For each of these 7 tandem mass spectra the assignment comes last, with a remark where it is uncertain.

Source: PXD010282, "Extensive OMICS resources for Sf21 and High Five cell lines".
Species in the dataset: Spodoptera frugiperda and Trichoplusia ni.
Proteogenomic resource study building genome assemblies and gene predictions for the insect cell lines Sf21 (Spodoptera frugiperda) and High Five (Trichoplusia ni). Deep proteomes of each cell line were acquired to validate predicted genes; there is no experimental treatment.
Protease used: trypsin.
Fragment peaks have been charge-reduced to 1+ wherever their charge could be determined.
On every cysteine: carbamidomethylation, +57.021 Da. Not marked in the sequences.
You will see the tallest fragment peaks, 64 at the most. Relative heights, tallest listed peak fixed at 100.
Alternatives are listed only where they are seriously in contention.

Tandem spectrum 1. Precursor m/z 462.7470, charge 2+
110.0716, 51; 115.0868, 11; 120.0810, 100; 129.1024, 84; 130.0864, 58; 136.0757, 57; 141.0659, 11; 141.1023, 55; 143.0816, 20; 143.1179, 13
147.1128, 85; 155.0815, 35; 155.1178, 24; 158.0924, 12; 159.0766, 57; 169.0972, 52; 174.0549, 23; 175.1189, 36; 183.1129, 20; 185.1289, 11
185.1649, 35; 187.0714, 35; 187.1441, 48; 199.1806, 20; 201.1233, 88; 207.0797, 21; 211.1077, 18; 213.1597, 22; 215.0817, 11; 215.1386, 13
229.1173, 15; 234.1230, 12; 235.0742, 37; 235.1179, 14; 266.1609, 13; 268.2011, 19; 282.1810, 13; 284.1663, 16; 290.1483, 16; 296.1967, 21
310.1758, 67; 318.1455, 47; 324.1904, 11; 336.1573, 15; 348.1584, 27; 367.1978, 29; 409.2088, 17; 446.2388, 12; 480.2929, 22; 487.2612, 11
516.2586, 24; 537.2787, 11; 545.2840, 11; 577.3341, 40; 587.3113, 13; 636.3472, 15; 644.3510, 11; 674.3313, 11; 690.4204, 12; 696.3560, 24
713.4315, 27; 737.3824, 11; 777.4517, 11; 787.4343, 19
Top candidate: M[Oxidation]SLLPGYK - 90%
Formula: C42H69N9O12S
Error: +0.9 ppm
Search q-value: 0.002
Precursor neutral mass: 923.479 Da
Identified fragments:
| m/z | ion |
|---|---|
| 129.1024 | y1-H2O |
| 130.0864 | y1-NH3 |
| 136.0757 | immonium Y |
| 147.1128 | y1 |
| 207.0797 | a2 |
| 235.0742 | b2 |
| 310.1758 | y2 |
| 318.1455 | internal-PGY |
| 348.1584 | b3 |
| 367.1978 | y3 |
| 446.2388 | y4-H2O |
| 577.3341 | y5 |
| 690.4204 | y6 |
| 777.4517 | y7 |

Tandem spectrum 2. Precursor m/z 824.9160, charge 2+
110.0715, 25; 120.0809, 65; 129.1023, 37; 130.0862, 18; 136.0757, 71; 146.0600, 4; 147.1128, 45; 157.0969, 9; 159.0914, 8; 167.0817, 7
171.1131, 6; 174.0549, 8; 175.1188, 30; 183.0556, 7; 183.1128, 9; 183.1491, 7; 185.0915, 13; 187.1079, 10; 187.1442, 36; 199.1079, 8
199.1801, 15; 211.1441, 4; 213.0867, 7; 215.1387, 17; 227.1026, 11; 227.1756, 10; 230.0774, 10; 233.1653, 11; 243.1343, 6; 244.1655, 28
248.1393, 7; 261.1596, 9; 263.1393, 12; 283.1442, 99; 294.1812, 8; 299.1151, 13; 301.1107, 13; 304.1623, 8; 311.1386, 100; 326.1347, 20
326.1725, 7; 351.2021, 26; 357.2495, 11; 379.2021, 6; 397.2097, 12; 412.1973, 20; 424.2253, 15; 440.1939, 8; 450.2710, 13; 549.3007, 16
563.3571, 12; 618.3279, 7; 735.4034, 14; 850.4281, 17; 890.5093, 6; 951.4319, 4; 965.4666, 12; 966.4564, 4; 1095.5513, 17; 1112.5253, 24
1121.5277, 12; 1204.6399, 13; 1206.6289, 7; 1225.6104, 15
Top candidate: unidentified
Precursor neutral mass: 1647.817 Da

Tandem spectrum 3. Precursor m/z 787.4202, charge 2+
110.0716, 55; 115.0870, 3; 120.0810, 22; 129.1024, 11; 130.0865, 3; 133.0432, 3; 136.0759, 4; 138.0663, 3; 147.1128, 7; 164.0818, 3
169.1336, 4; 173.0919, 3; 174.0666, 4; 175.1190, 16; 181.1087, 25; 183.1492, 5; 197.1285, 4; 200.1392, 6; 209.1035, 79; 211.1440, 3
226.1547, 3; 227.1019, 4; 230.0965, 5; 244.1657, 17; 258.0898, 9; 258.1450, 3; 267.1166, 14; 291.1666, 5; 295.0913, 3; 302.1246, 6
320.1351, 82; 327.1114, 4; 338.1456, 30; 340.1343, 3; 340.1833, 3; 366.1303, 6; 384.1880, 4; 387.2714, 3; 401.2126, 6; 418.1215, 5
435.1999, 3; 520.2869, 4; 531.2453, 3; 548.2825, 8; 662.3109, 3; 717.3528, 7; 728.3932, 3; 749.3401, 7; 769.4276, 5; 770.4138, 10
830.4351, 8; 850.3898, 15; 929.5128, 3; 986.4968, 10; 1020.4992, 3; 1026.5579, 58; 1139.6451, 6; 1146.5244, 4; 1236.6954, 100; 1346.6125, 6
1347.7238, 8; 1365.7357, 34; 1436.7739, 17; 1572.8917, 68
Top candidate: unidentified
Precursor neutral mass: 1572.826 Da

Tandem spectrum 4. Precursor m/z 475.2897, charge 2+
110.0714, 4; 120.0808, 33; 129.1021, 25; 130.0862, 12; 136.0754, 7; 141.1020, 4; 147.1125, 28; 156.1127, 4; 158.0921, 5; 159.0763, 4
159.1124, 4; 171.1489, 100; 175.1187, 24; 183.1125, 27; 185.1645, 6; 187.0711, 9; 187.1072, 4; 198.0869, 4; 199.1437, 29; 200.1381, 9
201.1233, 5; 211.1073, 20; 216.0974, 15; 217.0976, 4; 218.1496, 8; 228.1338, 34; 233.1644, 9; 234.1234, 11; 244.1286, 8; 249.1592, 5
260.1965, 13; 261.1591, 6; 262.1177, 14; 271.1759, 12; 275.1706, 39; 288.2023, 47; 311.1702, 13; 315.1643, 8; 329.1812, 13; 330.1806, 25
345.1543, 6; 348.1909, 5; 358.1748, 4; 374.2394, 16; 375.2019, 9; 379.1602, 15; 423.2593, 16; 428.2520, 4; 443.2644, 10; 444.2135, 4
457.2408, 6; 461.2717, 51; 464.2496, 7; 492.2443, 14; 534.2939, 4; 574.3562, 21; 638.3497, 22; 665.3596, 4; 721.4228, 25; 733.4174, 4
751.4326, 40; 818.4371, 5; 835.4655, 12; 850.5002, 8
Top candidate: VVLSQYLK - 95%
Formula: C45H76N10O12
Error: +0.5 ppm
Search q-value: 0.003
Precursor neutral mass: 948.565 Da
Identified fragments:
| m/z | ion |
|---|---|
| 129.1021 | y1-H2O |
| 130.0862 | y1-NH3 |
| 136.0754 | immonium Y |
| 147.1125 | y1 |
| 171.1489 | a2 |
| 199.1437 | b2 |
| 260.1965 | y2 |
| 311.1702 | internal-LSQ-H2O |
| 329.1812 | internal-LSQ |
| 379.1602 | internal-SQY |
| 423.2593 | y3 |
| 428.2520 | internal-VLSQ |
| 492.2443 | internal-LSQY |
| 534.2939 | y4-NH3 |
| 638.3497 | y5 |
| 733.4174 | y6-H2O |
| 751.4326 | y6 |
| 850.5002 | y7 |

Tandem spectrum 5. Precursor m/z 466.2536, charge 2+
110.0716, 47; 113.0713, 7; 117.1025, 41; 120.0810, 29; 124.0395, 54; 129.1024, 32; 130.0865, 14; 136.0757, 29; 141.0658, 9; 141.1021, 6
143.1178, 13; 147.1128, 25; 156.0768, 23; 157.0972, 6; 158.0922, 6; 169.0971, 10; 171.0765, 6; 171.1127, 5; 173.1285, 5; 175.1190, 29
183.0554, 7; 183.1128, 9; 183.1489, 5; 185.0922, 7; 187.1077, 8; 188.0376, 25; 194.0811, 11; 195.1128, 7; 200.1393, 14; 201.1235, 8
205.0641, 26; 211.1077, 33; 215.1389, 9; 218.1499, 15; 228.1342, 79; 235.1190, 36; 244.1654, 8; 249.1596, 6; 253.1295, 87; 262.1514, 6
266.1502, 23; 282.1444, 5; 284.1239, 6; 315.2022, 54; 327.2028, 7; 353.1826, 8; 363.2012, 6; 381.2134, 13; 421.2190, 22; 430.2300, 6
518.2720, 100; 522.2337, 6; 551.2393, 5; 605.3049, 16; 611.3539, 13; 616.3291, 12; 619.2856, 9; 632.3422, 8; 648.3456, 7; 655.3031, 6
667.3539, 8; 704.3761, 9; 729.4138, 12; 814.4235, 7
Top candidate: KAYEGVHK - 20%; alternatively LNELM[Oxidation]PAK - 10%
Precursor neutral mass: 930.493 Da
Identified fragments for the first candidate:
| m/z | ion |
|---|---|
| 110.0716 | immonium H |
| 129.1024 | y1-H2O |
| 130.0865 | y1-NH3 |
| 136.0757 | immonium Y |
| 147.1128 | y1 |
| 183.1128 | b2-NH3 |
| 200.1393 | b2 |
| 363.2012 | b3 |
| 648.3456 | b6 |

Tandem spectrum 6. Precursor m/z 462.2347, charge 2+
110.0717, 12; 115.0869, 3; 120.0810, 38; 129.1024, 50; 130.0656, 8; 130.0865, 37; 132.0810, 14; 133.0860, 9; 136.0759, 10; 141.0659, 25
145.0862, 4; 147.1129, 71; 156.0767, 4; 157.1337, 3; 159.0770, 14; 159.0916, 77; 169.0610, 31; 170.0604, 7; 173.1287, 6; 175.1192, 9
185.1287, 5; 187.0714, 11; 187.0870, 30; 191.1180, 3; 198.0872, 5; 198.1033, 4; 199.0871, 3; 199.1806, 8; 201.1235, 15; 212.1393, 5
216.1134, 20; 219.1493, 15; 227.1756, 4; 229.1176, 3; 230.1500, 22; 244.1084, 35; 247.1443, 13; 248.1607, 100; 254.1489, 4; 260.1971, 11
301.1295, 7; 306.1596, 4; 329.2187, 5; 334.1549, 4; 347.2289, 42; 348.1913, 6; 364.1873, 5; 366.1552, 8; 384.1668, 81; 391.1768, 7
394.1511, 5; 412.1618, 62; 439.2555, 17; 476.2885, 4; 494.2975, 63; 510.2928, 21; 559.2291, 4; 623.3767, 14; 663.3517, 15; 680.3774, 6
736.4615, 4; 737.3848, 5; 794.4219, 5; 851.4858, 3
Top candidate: EGGWFVTK - 99%
Formula: C44H62N10O12
Error: -0.0 ppm
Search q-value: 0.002
Precursor neutral mass: 922.455 Da
Identified fragments:
| m/z | ion |
|---|---|
| 120.0810 | immonium F |
| 129.1024 | y1-H2O |
| 130.0865 | y1-NH3 |
| 147.1129 | y1 |
| 159.0770 | a2 |
| 159.0916 | immonium W |
| 169.0610 | b2-H2O |
| 173.1287 | internal-VT-CO |
| 187.0714 | b2 |
| 201.1235 | internal-VT |
| 216.1134 | internal-GW-CO |
| 219.1493 | internal-FV-CO |
| 230.1500 | y2-H2O |
| 244.1084 | internal-GW |
| 247.1443 | internal-FV |
| 248.1607 | y2 |
| 301.1295 | internal-GGW |
| 306.1596 | internal-WF-CO |
| 329.2187 | y3-H2O |
| 334.1549 | internal-WF |
| 347.2289 | y3 |
| 348.1913 | internal-FVT |
| 391.1768 | internal-GWF |
| 412.1618 | b4-H2O |
| 476.2885 | y4-H2O |
| 494.2975 | y4 |
| 559.2291 | b5-H2O |
| 663.3517 | y5-NH3 |
| 680.3774 | y5 |
| 794.4219 | y7 |

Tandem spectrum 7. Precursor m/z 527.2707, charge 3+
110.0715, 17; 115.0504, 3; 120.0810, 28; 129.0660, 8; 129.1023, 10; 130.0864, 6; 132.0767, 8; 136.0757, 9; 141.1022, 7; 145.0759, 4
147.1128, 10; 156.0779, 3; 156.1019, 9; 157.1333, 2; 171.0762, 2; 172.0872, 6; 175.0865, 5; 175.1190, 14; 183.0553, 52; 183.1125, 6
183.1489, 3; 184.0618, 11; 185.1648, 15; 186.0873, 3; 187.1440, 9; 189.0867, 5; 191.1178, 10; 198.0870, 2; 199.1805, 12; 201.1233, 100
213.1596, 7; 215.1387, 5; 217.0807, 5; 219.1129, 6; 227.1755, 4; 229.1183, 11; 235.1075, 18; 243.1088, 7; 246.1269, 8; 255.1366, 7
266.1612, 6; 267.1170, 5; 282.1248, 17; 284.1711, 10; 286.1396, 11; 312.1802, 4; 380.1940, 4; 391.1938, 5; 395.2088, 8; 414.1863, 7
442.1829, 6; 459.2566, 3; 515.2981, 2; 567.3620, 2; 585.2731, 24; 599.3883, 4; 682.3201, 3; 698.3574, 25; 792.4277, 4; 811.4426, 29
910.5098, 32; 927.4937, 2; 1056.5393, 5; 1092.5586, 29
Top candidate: unknown
Precursor neutral mass: 1578.790 Da